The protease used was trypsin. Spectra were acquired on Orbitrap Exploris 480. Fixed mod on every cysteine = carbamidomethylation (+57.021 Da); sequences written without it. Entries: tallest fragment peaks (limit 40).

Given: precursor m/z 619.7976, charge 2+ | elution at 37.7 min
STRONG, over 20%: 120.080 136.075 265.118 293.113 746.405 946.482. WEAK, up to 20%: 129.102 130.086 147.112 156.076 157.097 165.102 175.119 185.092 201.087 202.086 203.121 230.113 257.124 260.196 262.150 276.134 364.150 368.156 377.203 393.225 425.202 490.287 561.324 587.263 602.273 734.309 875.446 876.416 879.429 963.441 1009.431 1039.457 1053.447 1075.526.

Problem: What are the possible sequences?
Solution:
* YEAEGQALTEK [99%]

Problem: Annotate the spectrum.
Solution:
* 136.075 = imm. Y
* 265.118 = a2
* 293.113 = b2
* 946.482 = y9
* 746.405 = y7
* 377.203 = y3
* 129.102 = y1-H2O
* 147.112 = y1
* 875.446 = y8
* 561.324 = y5
* 130.086 = y1-NH3
* 490.287 = y4
* 201.087 = EA internal
* 1075.526 = y10
* 257.124 = GQA internal
* 364.150 = b3
* 963.441 = b9